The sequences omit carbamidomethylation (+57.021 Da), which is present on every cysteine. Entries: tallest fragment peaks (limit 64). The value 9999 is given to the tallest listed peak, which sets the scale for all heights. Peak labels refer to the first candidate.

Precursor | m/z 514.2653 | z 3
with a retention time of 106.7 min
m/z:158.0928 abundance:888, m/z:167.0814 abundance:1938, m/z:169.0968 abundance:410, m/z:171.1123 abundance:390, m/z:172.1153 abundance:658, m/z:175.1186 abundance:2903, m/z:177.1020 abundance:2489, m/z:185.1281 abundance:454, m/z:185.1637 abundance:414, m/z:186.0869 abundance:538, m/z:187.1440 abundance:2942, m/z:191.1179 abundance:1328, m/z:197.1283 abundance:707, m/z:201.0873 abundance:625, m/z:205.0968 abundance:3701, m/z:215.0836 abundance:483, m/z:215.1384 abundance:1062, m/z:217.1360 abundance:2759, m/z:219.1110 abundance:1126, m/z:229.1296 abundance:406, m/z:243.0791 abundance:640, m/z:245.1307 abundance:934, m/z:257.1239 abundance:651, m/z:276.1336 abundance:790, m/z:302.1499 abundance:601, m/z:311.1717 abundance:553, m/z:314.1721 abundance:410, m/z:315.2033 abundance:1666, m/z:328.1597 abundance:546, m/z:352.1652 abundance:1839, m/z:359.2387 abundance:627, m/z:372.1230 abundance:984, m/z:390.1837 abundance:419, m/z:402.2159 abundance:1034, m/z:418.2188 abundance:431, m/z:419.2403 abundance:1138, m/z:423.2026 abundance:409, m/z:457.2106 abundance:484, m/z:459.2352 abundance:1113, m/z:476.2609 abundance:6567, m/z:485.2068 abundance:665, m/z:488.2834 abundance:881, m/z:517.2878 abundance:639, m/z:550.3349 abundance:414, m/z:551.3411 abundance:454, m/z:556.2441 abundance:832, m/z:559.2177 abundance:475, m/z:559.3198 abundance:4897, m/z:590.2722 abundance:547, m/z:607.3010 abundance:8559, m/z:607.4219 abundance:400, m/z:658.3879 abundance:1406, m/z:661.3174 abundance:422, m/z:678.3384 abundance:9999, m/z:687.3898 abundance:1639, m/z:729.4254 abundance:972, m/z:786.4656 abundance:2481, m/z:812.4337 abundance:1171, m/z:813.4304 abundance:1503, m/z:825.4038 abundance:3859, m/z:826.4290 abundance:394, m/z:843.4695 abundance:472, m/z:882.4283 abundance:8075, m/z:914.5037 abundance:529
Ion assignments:
  158.09 y1-NH3
  175.12 y1
  215.08 a2
  229.13 y2-NH3
  243.08 b2
  359.24 y3
  372.12 b3
  457.21 a4
  485.21 b4
  488.28 y4
  556.24 b5
  559.32 y5
  658.39 y6
  729.43 y7
  843.47 y8
  914.50 y9
Best match: [-18.0106]-EMEIAAANAVAELAR, 0.70; alternatively something unlisted, 0.30

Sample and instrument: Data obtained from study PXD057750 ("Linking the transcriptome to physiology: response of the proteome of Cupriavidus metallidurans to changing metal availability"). The sample analysed here came from Cupriavidus metallidurans CH34. Experimental condition: medium: Tris-buffered mineral salt medium with sodium gluconate. Digestion protease: trypsin. MS2 spectra: HCD, acquired on Orbitrap Exploris 480.